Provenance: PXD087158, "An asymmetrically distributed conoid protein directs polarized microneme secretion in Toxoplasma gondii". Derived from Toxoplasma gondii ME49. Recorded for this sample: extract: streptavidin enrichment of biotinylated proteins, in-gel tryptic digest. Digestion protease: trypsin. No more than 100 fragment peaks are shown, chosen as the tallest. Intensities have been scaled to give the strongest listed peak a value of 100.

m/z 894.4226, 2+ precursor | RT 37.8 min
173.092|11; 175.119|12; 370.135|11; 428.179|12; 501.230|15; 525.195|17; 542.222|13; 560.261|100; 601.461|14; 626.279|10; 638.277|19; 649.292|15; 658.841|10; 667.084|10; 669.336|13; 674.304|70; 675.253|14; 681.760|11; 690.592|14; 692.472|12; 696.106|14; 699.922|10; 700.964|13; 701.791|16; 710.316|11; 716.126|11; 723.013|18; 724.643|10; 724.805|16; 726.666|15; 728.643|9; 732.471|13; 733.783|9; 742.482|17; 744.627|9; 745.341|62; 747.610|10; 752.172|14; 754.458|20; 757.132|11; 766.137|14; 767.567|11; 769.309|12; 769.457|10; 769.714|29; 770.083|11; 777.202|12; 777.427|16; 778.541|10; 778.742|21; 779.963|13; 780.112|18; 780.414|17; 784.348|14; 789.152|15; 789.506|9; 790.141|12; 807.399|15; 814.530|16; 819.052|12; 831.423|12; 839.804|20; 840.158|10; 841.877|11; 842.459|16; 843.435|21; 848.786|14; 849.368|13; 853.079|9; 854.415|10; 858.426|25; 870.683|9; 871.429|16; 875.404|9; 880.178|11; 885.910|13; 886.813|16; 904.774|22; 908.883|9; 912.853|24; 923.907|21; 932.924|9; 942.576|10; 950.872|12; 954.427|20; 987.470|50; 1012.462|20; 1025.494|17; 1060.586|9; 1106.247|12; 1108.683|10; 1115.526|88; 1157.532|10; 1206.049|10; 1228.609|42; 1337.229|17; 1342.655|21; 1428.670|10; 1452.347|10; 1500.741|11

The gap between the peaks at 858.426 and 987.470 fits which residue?
Spacing 129.044 -> glutamate (E), residue mass 129.043.

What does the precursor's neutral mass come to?
From (m/z − 1.00728) × 2 we get 1786.831 Da.

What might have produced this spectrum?
  TADGTNIQELANPQC[+57.0215]R, 0.99

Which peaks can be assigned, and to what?
b2: 173.092
y1: 175.119
b5-H2O: 428.179
b6-H2O: 542.222
y4: 560.261
y5: 674.304
y6: 745.341
b8-NH3: 784.348
y7: 858.426
parent-NH3++: 885.910
y8: 987.470
b10-H2O: 1025.494
y9: 1115.526
y10: 1228.609
y11: 1342.655

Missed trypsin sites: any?
No, none.

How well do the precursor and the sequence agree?
The mass error is +2.1 ppm, as the calculated m/z is 894.4207.